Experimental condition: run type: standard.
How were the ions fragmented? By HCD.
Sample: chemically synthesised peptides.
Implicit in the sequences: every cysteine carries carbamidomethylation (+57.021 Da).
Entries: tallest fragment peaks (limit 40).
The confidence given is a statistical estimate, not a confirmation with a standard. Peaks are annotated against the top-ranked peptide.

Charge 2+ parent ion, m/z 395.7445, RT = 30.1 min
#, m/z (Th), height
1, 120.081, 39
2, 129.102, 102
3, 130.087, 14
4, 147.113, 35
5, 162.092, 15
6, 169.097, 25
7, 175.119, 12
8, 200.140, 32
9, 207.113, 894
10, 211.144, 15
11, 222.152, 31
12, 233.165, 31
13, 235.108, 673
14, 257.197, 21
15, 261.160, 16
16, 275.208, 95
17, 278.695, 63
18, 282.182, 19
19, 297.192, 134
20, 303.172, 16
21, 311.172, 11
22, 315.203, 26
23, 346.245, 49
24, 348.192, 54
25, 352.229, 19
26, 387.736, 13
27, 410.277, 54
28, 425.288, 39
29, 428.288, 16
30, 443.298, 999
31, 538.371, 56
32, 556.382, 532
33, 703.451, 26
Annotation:
- y1 +K, 147.113
- y2 +K, 275.208
- y3 +A, 346.245
- y4 +P, 443.298
- y4++, 222.152
- y5 +L, 556.382
- y5++, 278.695
- y6 +F, 703.451
- y6++, 352.229
- b2 +SF, 235.108
- b3 +L, 348.192
- y1-H2O, 129.102
- y1-NH3, 130.087
- y2-H2O, 257.197
- y4-H2O, 425.288
- a2, 207.113
- internal PA, 169.097
- internal AK, 200.140
- internal LP, 211.144
- internal FL-CO, 233.165
- internal FL, 261.160
- internal LPA, 282.182
- internal PAK, 297.192
- internal LPAK, 410.277
- imm(F), 120.081
Hits: {"SFLPAKK": "almost certain, 99%"}
Modifications: none
Chemical formula: C38H63N9O9
Monoisotopic mass: 789.4749 Da
Explained intensity: 96%
Neutral mass: 789.474 Da
Order not shown by the fragments: none